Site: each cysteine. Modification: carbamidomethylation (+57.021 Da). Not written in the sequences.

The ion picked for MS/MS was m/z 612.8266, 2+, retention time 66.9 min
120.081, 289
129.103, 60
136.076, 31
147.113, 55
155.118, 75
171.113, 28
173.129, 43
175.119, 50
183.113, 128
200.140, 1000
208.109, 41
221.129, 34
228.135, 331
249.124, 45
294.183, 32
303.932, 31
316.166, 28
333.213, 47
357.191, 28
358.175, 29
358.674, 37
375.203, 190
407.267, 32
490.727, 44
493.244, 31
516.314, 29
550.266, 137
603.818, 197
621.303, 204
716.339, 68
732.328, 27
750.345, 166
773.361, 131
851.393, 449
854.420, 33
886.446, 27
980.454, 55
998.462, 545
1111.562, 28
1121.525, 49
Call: IGSLDSATYLGK
Match probability: 90%
PTMs: none; Elemental formula: C54H89N13O19; Calculated monoisotopic mass: 1223.6398 Da; Matched intensity: 9%; Cleavages seen: 4 of 11; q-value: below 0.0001; Protein match: Nesprin-2 (Syne2, Q6ZWQ0); Protein positions: 2538-2549; Observed mass: 1223.639 Da; Residues the ladder does not order: S3-L4, D5-G11
Annotated peaks: 147.113 is y1 +K, 854.420 is y8, 1111.562 is y11 +GSL, 171.113 is b2 +IG, 129.103 is y1-H2O, 603.818 is p-H2O^2, 136.076 is imm(Y)
Likely also present: NLFTEAGCSVK/2 at m/z 613.30, with 228.135 is b2, 333.213 is y3, 375.203 is b3, 493.244 is y4, 550.266 is y5, 621.303 is y6, 750.345 is y7, 851.393 is y8, 998.462 is y9

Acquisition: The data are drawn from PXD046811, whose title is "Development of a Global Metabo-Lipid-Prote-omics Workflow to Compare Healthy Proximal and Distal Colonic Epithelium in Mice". The sample was prepared from Mus musculus. Experimental condition: genotype: wild type; health: healthy. The peptides result from digestion with trypsin. Acquisition details: instrument Q Exactive HF-X, fragmentation HCD.